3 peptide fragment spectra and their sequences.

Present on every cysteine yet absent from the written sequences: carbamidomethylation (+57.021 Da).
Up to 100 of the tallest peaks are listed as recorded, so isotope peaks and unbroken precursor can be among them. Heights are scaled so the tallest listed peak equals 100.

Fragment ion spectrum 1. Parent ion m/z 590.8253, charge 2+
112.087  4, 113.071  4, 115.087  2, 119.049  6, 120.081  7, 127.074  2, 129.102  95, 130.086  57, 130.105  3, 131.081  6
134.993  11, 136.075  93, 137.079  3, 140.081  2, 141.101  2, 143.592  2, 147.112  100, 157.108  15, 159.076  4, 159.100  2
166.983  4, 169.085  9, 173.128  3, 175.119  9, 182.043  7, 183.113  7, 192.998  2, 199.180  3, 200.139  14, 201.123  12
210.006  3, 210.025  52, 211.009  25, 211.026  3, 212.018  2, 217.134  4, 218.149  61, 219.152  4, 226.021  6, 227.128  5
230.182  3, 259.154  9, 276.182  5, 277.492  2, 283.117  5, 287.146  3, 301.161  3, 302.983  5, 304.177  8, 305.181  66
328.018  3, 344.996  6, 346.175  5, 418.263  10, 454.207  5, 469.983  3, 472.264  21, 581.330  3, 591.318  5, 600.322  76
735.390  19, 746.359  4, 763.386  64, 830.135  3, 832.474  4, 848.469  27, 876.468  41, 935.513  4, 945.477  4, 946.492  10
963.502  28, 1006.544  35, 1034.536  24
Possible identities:
1) RFPAQYLSAK: almost certain, 99%
Calculated monoisotopic mass: 1179.6400 Da; Matched intensity: 77%; Neutral mass: 1179.636 Da
Assigned peaks: 112.087 is R-NH3 immonium, 120.081 is F immonium, 129.102 is y1-H2O, 130.086 is y1-NH3, 130.105 is y1-H2O isotope, 131.081 is internal-SA-CO, 136.075 is Y immonium, 137.079 is Y immonium isotope, 147.112 is y1, 159.076 is internal-SA, 200.139 is y2-H2O, 201.123 is y2-NH3, 218.149 is y2, 219.152 is y2 isotope, 276.182 is a2, 287.146 is b2-NH3, 304.177 is b2, 305.181 is y3, 418.263 is y4, 472.264 is b4, 581.330 is y5, 600.322 is b5, 735.390 is a6, 746.359 is b6-NH3, 763.386 is b6, 848.469 is a7, 876.468 is b7, 935.513 is a8, 963.502 is b8, 1006.544 is y9-H2O, 1034.536 is b9

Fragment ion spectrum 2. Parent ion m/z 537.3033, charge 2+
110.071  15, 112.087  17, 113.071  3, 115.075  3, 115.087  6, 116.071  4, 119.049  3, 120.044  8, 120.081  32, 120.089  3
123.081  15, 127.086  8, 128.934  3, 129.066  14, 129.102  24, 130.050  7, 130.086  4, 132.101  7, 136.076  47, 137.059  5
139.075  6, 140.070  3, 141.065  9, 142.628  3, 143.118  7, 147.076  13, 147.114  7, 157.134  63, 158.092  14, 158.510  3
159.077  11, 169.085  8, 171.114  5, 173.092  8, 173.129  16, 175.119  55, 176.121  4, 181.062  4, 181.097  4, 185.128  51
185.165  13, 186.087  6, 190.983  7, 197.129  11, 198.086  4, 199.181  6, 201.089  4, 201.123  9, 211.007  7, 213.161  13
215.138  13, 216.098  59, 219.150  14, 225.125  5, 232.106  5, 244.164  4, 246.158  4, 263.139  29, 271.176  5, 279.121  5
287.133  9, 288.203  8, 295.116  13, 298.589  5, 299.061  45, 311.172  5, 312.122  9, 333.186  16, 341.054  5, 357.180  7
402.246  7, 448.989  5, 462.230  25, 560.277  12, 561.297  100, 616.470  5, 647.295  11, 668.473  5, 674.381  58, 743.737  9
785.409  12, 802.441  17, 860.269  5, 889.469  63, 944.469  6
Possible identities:
1) LASQIVESAR: almost certain, 99%
Calculated monoisotopic mass: 1072.5877 Da; Matched intensity: 51%; Neutral mass: 1072.592 Da
Assigned peaks: 112.087 is R-NH3 immonium, 141.065 is internal-AS-H2O, 157.134 is a2, 158.092 is y1-NH3, 159.077 is internal-AS, 175.119 is y1, 176.121 is y1 isotope, 185.128 is b2, 185.165 is internal-IV-CO, 198.086 is internal-SQ-H2O, 213.161 is internal-IV, 216.098 is internal-SQ, 244.164 is a3, 246.158 is y2, 287.133 is internal-ASQ, 333.186 is y3, 462.230 is y4, 561.297 is y5, 674.381 is y6, 785.409 is y7-NH3, 802.441 is y7, 889.469 is y8

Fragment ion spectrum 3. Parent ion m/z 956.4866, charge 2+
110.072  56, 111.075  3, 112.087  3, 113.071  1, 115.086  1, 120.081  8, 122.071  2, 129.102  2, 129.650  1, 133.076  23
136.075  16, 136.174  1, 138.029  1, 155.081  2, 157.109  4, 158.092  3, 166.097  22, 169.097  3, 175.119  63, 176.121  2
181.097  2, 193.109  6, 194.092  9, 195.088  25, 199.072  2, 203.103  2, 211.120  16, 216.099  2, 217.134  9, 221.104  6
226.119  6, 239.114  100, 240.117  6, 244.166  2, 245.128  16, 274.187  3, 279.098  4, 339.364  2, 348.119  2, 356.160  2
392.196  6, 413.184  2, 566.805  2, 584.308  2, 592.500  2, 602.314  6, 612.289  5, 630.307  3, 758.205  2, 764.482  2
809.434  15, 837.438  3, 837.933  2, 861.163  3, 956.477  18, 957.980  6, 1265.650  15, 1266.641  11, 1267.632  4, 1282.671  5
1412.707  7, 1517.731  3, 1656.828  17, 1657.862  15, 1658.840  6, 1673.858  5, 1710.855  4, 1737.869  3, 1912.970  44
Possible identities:
1) HTPFFPGYRPQFYVR: highly likely, 90%
Calculated monoisotopic mass: 1910.9580 Da; Matched intensity: 63%; Neutral mass: 1910.959 Da
Assigned peaks: 110.072 is H immonium, 111.075 is H immonium isotope, 112.087 is R-NH3 immonium, 120.081 is F immonium, 136.075 is Y immonium, 155.081 is internal-PG, 157.109 is y1-H2O, 158.092 is y1-NH3, 175.119 is y1, 176.121 is y1 isotope, 211.120 is a2, 217.134 is internal-PF-CO, 221.104 is b2-H2O, 226.119 is internal-PQ, 239.114 is b2, 240.117 is b2 isotope, 245.128 is internal-PF, 274.187 is y2, 392.196 is internal-PFF, 584.308 is y4, 612.289 is b5-H2O, 630.307 is b5, 809.434 is y6, 837.438 is y13++, 837.933 is y13++ isotope, 1265.650 is y10-NH3, 1282.671 is y10, 1412.707 is y11-NH3, 1656.828 is y13-NH3, 1673.858 is y13, 1737.869 is b14

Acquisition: Organism: Synechococcus elongatus PCC 7942 = FACHB-805. The digestion used trypsin. The peptides were measured on Q Exactive. Fragment peaks have been charge-reduced to 1+ wherever their charge could be determined.